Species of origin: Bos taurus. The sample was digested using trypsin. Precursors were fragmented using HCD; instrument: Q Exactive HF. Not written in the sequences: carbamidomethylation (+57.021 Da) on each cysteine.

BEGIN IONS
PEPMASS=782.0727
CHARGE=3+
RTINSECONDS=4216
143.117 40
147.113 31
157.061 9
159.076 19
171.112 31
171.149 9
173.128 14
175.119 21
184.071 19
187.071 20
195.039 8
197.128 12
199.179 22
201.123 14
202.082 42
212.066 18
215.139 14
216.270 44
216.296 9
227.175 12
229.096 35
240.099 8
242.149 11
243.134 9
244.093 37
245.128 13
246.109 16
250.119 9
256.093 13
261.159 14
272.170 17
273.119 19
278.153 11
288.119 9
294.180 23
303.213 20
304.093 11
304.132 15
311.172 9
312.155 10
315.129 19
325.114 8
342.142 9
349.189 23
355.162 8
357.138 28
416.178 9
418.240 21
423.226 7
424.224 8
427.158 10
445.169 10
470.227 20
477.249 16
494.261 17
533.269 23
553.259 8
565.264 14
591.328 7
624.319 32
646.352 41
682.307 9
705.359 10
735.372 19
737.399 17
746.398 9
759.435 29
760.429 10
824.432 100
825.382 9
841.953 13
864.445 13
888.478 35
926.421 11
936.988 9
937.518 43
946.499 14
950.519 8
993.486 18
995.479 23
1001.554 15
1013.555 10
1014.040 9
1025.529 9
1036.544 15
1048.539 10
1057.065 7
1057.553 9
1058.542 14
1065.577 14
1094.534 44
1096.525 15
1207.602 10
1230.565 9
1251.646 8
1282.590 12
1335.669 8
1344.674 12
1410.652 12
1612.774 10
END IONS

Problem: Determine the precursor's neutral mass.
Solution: Subtract 1.00728 from the m/z and multiply the result by 3: 2343.196 Da.

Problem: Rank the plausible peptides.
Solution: NNSELSVQKDDILEILDDRK, probability 99%

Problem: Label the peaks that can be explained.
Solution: y_1 +K 147.113 | y_2 +R 303.213 | y_3 +D 418.240 | y_4 +D 533.269 | y_5 +L 646.352 | y_6 +I 759.435 | y_7 +E 888.478 | y_8 +L 1001.554 | y_11 +DDI 1344.674 | y_16++ 950.519 | y_18++ +SE 1058.542 | b_2 +NN 229.096 | b_4 +SE 445.169 | b_11 1230.565 | y_14-NH3++ 841.953 | b_2-NH3 212.066 | b_4-H2O 427.158
Likely interfering peptide: AVTGYKDPYTGEQISLFQAMK, charge 3, m/z 783.06; its peaks: b_2 171.112 | y_2 278.153 | y_3 349.189 | y_4 477.249 | y_5 624.319 | y_6 737.399 | y_7 824.432 | y_8 937.518 | b_9 995.479 | y_9 1065.577 | b_10 1096.525 | y_11 1251.646 | b_12 1282.590 | b_13 1410.652